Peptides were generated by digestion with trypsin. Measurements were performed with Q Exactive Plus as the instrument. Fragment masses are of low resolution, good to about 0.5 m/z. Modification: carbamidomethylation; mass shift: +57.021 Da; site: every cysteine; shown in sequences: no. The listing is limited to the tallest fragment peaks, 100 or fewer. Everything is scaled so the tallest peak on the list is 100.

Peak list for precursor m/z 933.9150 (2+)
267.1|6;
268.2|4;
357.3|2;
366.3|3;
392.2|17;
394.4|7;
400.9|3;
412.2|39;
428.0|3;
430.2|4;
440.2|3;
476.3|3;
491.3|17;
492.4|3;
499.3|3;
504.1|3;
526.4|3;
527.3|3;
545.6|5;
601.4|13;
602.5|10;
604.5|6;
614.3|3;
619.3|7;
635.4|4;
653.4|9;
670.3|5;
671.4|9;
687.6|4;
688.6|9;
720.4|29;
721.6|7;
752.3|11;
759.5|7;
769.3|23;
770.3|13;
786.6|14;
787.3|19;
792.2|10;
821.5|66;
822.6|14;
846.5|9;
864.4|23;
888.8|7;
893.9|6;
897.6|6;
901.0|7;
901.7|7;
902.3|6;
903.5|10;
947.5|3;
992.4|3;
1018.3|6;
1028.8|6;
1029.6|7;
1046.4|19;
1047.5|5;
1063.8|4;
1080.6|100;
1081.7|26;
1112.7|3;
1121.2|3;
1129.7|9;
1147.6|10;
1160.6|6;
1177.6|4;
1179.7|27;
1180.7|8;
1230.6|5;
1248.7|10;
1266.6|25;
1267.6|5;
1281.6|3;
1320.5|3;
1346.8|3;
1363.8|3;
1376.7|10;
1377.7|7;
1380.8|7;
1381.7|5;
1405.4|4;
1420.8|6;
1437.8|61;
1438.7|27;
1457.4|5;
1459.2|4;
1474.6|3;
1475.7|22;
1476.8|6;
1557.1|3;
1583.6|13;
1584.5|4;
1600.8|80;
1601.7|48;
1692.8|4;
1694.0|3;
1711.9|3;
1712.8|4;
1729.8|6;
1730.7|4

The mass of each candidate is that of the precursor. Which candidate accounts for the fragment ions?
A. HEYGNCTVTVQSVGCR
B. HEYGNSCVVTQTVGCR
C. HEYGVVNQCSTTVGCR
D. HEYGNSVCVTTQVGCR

Option: D; peptide: HEYGNSVCVTTQVGCR. The b and y ions that match come to 15 for A, 21 for B, 14 for C and 25 for D.

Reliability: 99%
Labelled peaks: y3 392.2 | y4 491.3 | y5 619.3 | y6 720.4 | y7 821.5 | y9 1080.6 | y10 1179.7 | y11 1266.6 | y12 1380.8 | y13 1437.8 | y14 1600.8 | y15 1729.8 | b2 267.1 | b3 430.2 | b5 601.4 | b7 787.3 | b8 947.5 | b9 1046.4 | b10 1147.6 | b11 1248.7 | b12 1376.7 | b13 1475.7 | b15 1692.8 | y8-NH3 903.5 | y14-H2O^2+ 792.2 | y15-H2O 1711.9 | b3-H2O 412.2 | b6-H2O 670.3 | b6-NH3 671.4 | b7-H2O 769.3 | b9-NH3 1029.6 | b10-H2O 1129.7 | b11-H2O 1230.6 | a7 759.5 | y4 M+1 492.4 | y7 M+1 822.6 | b9 M+1 1047.5 | y9 M+1 1081.7 | y10 M+1 1180.7 | y11 M+1 1267.6 | b12 M+1 1377.7 | y12 M+1 1381.7 | y13 M+1 1438.7 | b13 M+1 1476.8 | y14 M+1 1601.7 | b15 M+1 1694.0 | y15 M+1 1730.7